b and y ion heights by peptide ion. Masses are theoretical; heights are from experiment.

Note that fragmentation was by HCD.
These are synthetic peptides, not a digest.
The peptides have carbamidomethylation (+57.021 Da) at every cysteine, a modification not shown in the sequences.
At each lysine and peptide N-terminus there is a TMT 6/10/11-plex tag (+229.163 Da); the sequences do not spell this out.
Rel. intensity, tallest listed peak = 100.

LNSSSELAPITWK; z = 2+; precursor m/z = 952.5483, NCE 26
343.254=33 [b1]
376.276=33 [y1]
562.355=33 [y2]
663.403=33 [y3]
847.436=33 [b6]
873.540=100 [y5]
960.520=33 [b7]
1031.557=83 [b8]
1057.661=17 [y7]

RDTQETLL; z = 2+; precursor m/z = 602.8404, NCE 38
132.102=7 [y1]
245.186=11 [y2]
365.706=8 [b4²⁺]
430.227=45 [b5²⁺]
480.751=62 [b6²⁺]
501.298=13 [b2]
537.293=29 [b7²⁺]
603.335=100 [y5]
730.405=2 [b4]
859.447=11 [b5]
960.495=14 [b6]
1073.579=3 [b7]

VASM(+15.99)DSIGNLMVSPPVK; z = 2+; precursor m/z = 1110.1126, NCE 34
329.239=13 [b1]
376.276=26 [y1]
400.276=9 [b2]
475.344=2 [y2]
487.308=6 [b3]
572.397=11 [y3]
634.343=1 [b4]
669.450=100 [y4]
749.370=7 [b5]
756.482=34 [y5]
836.402=3 [b6]
855.550=8 [y6]
949.486=4 [b7]
986.591=6 [y7]
1006.508=2 [b8]
1099.675=2 [y8]
1120.551=3 [b9]
1213.718=1 [y9]
1233.635=3 [b10]
1270.739=5 [y10]
1364.675=3 [b11]
1383.823=1 [y11]
1463.744=3 [b12]
1470.855=3 [y12]
1550.776=5 [b13]

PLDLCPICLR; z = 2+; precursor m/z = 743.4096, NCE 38
175.119=46 [y1]
288.203=12 [y2]
327.223=2 [b1]
440.307=18 [b2]
448.234=5 [y3]
555.334=100 [b3]
658.370=22 [y5]
668.418=29 [b4]
818.401=14 [y6]
828.449=49 [b5]
925.501=4 [b6]
931.485=70 [y7]
1038.586=7 [b7]
1046.512=15 [y8]
1159.596=5 [y9]
1198.616=2 [b8]

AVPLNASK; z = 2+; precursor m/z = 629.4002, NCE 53
301.207=100 [b1]
376.276=10 [y1]
400.276=22 [b2]
463.308=7 [y2]
497.328=1 [b3]
534.345=5 [y3]
610.413=1 [b4]
648.388=5 [y4]
761.472=1 [y5]
858.525=1 [y6]

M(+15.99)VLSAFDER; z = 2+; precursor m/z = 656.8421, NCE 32
175.119=20 [y1]
304.162=100 [y2]
377.206=5 [b1]
419.188=1 [y3]
476.274=3 [b2]
589.358=5 [b3]
637.294=2 [y5]
676.390=3 [b4]
724.326=5 [y6]
747.427=5 [b5]
837.410=8 [y7]
894.496=3 [b6]
936.479=11 [y8]
1009.523=24 [b7]
1138.565=3 [b8]

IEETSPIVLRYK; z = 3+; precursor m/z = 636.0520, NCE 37
343.254=39 [b1]
348.224=4 [y3²⁺]
376.276=40 [y1]
404.766=8 [y4²⁺]
454.300=6 [y5²⁺]
472.297=21 [b2]
539.339=67 [y2]
559.368=23 [y7²⁺]
601.339=27 [b3]
602.884=14 [y8²⁺]
653.408=42 [y9²⁺]
684.408=38 [b10²⁺]
695.440=5 [y3]
702.387=21 [b4]
717.930=42 [y10²⁺]
765.940=8 [b11²⁺]
782.451=100 [y11²⁺]
789.419=80 [b5]
808.524=8 [y4]
907.593=7 [y5]
999.556=40 [b7]
1098.624=15 [b8]
1117.729=31 [y7]
1211.708=6 [b9]
1305.809=10 [y9]
1563.894=6 [y11]

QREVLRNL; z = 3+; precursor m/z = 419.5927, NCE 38
132.102=27 [y1]
246.145=7 [y2]
257.669=64 [b2²⁺]
258.169=12 [y4²⁺]
322.190=65 [b3²⁺]
358.229=84 [b1]
371.724=81 [b4²⁺]
372.224=19 [y6²⁺]
402.246=85 [y3]
428.266=76 [b5²⁺]
450.275=18 [y7²⁺]
506.317=13 [b6²⁺]
515.330=100 [y4]
614.398=42 [y5]
742.441=7 [b4]
743.441=33 [y6]
855.525=9 [b5]

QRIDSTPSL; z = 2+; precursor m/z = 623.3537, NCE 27
132.102=2 [y1]
219.134=5 [y2]
316.187=79 [y3]
358.229=4 [b1]
371.724=100 [b4²⁺]
415.240=12 [b5²⁺]
417.234=5 [y4]
465.764=39 [b6²⁺]
504.266=4 [y5]
514.290=5 [b7²⁺]
557.806=43 [b8²⁺]
742.441=9 [b4]
829.473=2 [b5]
888.479=4 [y8]
930.521=21 [b6]
1114.605=1 [b8]

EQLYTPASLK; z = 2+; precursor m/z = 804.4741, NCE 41
359.213=68 [b1]
376.276=58 [y1]
487.271=100 [b2]
489.360=27 [y2]
576.392=19 [y3]
600.355=54 [b3]
647.429=7 [y4]
744.482=39 [y5]
763.419=31 [b4]
845.529=8 [y6]
864.466=13 [b5]
1008.593=3 [y7]
1032.556=2 [b7]
1119.588=1 [b8]

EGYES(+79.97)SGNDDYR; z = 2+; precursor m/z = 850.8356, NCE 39
175.119=27 [y1]
338.182=100 [y2]
359.213=13 [b1]
416.234=9 [b2]
453.209=12 [y3]
568.236=2 [y4]
579.298=11 [b3]
708.340=8 [b4]
826.333=4 [y7]

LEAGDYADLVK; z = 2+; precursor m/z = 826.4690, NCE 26
343.254=34 [b1]
376.276=79 [y1]
472.297=45 [b2]
475.344=19 [y2]
543.334=22 [b3]
588.428=100 [y3]
600.355=11 [b4]
703.455=16 [y4]
715.382=91 [b5]
774.492=13 [y5]
878.446=17 [b6]
937.556=75 [y6]
949.483=10 [b7]
1052.583=8 [y7]
1064.510=98 [b8]
1109.604=27 [y8]
1177.594=24 [b9]
1180.641=33 [y9]
1276.662=43 [b10]
1309.684=23 [y10]